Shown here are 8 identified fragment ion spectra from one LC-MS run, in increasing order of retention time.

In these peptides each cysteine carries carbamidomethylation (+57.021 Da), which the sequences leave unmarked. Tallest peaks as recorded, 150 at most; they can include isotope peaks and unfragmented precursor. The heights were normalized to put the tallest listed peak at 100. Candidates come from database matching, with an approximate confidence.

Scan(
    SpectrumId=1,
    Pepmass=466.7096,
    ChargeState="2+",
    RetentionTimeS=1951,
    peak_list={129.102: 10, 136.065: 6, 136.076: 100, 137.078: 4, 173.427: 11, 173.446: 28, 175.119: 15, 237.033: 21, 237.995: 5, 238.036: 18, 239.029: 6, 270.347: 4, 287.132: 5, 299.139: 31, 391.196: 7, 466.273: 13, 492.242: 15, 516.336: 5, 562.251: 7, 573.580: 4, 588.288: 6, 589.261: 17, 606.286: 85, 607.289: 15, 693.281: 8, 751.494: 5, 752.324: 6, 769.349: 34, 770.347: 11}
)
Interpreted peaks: 175.119 y1; 391.196 y3; 492.242 y4; 606.286 y5; 769.349 y6; 287.132 y2-NH3; 589.261 y5-NH3; 752.324 y6-NH3; 299.139 a2; 136.076 immonium Y; 137.078 immonium Y+i; 607.289 y5+i; 770.347 y6+i
Hits:
* YYNTSER (secure)
Modifications: none | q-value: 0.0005 | Protein: Dynein axonemal heavy chain 8 (Dnah8, Q91XQ0) | Species: Mus musculus | Precursor neutral mass: 931.405 Da | Order not fixed by the main ion series: S5-E6

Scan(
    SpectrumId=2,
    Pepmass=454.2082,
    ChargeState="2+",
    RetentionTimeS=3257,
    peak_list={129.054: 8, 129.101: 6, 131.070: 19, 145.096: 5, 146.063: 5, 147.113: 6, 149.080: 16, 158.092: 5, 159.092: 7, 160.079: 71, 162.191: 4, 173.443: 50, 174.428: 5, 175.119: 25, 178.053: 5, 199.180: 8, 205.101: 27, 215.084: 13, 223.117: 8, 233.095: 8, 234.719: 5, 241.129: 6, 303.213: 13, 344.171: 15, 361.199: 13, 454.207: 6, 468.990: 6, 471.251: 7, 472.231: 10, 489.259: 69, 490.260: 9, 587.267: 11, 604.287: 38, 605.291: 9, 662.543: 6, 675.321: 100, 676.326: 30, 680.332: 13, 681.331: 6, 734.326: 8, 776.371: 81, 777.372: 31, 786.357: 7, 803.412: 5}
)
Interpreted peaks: 175.119 y1; 361.199 y2; 489.259 y3; 604.287 y4; 675.321 y5; 776.371 y6; 233.095 b2; 158.092 y1-NH3; 344.171 y2-NH3; 472.231 y3-NH3; 587.267 y4-NH3; 215.084 b2-H2O; 205.101 a2; 454.207 precursor^2; 159.092 immonium W; 490.260 y3+i; 605.291 y4+i; 676.326 y5+i; 777.372 y6+i
Hits:
* MTADQWR (secure)
Modifications: none | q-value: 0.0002 | Protein: Centrosomal protein CCDC61 (Ccdc61, Q3UJV1) | Species: Mus musculus | Precursor neutral mass: 906.402 Da | Order not fixed by the main ion series: none

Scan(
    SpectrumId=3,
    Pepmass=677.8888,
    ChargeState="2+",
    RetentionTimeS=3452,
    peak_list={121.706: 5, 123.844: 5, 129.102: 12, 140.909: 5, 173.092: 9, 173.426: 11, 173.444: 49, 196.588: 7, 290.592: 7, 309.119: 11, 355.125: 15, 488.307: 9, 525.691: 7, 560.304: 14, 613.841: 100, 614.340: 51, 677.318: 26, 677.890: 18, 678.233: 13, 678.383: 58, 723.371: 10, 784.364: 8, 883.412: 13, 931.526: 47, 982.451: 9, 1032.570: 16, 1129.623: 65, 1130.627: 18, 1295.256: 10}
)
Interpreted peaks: 931.526 y9; 1032.570 y10; 1129.623 y11; 613.841 y12^2; 677.890 precursor^2; 614.340 y12^2+i; 1130.627 y11+i
Hits:
* KPPTPTSVLTTGR (probable)
Modifications: none | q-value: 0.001 | Protein: WD repeat-containing protein 62 (Wdr62, Q3U3T8) | Species: Mus musculus | Precursor neutral mass: 1353.763 Da | Order not fixed by the main ion series: P5-R13

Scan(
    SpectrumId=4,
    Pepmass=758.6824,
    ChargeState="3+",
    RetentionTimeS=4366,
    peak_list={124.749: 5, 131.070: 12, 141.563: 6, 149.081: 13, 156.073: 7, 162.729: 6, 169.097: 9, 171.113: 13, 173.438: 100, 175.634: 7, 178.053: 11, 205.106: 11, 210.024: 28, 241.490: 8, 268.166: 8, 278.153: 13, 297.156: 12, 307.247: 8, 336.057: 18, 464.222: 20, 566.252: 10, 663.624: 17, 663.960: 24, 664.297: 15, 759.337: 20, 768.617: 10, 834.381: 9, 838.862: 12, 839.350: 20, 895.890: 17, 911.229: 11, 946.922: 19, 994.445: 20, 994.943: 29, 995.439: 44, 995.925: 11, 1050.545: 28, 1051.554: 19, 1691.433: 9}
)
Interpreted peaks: 278.153 y2; 464.222 y4; 994.445 y8; 566.252 y9^2; 838.862 y14^2; 895.890 y15^2; 994.943 y17^2; 131.070 y2-NH3^2; 169.097 b2-H2O; 268.166 b3-H2O; 995.439 y17^2+i
Hits:
* VSVPTNGQCSLHCEQIGEMK (probable)
Modifications: only the fixed ones | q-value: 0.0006 | Protein: CDK5 regulatory subunit-associated protein 2 (Cdk5rap2, Q8K389) | Species: Mus musculus | Precursor neutral mass: 2273.025 Da | Order not fixed by the main ion series: V1-V3, P4-T5, G7-L11, C13-I16, G17-E18, M19-K20

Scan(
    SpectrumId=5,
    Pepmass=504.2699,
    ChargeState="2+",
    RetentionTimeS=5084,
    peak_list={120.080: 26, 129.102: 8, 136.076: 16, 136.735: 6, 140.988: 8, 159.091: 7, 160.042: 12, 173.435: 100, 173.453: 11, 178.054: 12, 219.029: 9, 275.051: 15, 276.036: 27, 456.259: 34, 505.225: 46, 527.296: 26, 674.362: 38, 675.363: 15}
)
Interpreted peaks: 456.259 y4; 527.296 y5; 674.362 y6; 120.080 immonium F; 136.076 immonium Y; 675.363 y6+i
Hits:
* YGIFAPPSR (probable)
Modifications: none | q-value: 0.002 | Protein: CAP-Gly domain-containing linker protein 4 (Clip4, Q8CI96) | Species: Mus musculus | Precursor neutral mass: 1006.525 Da | Order not fixed by the main ion series: Y1-I3, P6-R9

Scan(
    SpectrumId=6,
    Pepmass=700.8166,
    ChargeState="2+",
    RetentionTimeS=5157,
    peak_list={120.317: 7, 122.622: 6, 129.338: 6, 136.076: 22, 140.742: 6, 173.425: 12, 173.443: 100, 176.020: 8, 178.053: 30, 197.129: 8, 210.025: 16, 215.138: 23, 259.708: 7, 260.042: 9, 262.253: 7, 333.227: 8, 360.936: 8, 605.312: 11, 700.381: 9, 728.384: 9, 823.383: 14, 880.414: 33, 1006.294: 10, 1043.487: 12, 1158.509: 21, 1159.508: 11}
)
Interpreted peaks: 605.312 y5; 823.383 y7; 880.414 y8; 1043.487 y9; 1158.509 y10; 215.138 a2; 136.076 immonium Y; 1159.508 y10+i
Hits:
* ELDYGSMTEVEK (probable)
Modifications: none | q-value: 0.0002 | Protein: Serine/threonine-protein kinase Nek2 (Nek2, O35942) | Species: Mus musculus | Precursor neutral mass: 1399.619 Da | Order not fixed by the main ion series: E1-L2, S6-M7, T8-K12

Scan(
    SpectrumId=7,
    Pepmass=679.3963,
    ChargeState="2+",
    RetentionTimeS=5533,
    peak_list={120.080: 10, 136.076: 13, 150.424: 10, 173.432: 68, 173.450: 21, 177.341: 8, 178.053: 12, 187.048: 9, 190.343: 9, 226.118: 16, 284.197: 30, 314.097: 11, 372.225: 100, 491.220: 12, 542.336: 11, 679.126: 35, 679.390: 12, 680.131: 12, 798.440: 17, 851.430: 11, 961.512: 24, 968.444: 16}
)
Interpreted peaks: 372.225 y3; 542.336 y5; 961.512 y8; 284.197 b3; 226.118 internal-PQ; 136.076 immonium Y
Hits:
* LGLLYQQAVPQK (probable)
Modifications: none | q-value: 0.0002 | Protein: Coiled-coil domain-containing protein 157 (Ccdc157, Q5SPX1) | Species: Mus musculus | Precursor neutral mass: 1356.778 Da | Order not fixed by the main ion series: L1-L3, Y5-Q7, A8-V9, P10-K12

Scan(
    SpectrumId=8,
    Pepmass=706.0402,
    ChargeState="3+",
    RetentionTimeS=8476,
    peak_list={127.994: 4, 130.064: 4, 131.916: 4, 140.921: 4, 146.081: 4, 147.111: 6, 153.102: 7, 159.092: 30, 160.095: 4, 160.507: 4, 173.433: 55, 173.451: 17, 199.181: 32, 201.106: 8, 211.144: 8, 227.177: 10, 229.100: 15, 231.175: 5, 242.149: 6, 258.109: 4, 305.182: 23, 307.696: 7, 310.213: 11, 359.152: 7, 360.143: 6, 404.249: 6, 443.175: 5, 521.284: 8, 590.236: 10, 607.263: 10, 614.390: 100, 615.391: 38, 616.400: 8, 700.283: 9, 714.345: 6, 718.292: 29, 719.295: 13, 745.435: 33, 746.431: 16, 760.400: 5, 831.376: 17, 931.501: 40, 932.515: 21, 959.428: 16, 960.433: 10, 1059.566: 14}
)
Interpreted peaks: 147.111 y1; 305.182 y3; 404.249 y4; 614.390 y6; 307.696 y6^2; 745.435 y7; 931.501 y8; 1059.566 y9; 227.177 b2; 521.284 y9-H2O^2; 199.181 a2; 201.106 internal-PM-CO; 211.144 internal-LP; 229.100 internal-PM; 242.149 internal-QL; 258.109 internal-EQ; 310.213 internal-PLV; 360.143 internal-PMM; 718.292 internal-PMMTEQ; 159.092 immonium W; 160.095 immonium W+i; 615.391 y6+i; 616.400 y6+2i; 719.295 internal-PMMTEQ+i
Hits:
* LLPMMTEQLQWMPLVSAK (probable)
Modifications: none | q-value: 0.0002 | Protein: Coiled-coil domain-containing protein 138 (Ccdc138, Q0VF22) | Species: Mus musculus | Precursor neutral mass: 2115.099 Da | Order not fixed by the main ion series: P3-L9, P13-L14, S16-A17

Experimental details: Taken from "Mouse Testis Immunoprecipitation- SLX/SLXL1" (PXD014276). The sample was sourced from Mus musculus. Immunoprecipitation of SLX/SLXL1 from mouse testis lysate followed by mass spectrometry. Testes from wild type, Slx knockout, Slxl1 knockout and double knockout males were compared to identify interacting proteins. Conditions of this sample: material: testis lysate; treatment: SLX/SLXL1 antibody immunoprecipitation. enzyme=trypsin. How were the ions fragmented? By HCD.